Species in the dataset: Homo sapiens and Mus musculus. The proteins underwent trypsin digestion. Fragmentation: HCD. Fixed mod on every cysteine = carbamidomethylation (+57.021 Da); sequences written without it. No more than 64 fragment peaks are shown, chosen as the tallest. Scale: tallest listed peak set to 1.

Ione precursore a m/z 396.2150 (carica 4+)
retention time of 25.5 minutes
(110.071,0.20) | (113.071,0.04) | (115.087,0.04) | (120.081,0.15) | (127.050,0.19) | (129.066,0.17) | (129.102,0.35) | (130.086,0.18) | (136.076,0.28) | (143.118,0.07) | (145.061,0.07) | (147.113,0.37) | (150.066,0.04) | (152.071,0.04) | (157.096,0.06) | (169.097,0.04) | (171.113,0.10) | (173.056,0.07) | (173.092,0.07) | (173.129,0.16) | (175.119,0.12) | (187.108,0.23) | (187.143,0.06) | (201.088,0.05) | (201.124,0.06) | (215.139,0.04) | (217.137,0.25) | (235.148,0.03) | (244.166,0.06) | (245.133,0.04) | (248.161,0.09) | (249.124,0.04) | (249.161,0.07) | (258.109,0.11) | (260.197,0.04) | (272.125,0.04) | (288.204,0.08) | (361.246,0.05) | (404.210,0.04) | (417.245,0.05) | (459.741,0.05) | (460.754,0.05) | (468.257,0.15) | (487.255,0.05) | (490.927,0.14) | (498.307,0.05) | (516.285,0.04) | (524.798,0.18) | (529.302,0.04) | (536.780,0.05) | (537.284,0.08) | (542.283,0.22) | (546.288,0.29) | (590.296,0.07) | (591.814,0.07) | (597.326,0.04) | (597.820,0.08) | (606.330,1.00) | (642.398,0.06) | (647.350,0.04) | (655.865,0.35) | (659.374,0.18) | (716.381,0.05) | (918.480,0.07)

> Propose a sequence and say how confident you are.
VGDVYIPRDRYTK 0.99

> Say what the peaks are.
mz,ion
129.102,a(2)
130.086,y(1)-NH3
136.076,imm. Y
145.061,internal GD-CO
147.113,y(1)
157.096,b(2)
173.056,internal GD
248.161,y(2)
272.125,b(3)
459.741,y(7)-NH3++
468.257,y(7)++
516.285,y(8)-NH3++
524.798,y(8)++
597.326,y(9)-H2O++
597.820,y(9)-NH3++
606.330,y(9)++
655.865,y(10)++
918.480,y(7)-NH3

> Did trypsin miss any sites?
missed=2; after R8 and R10.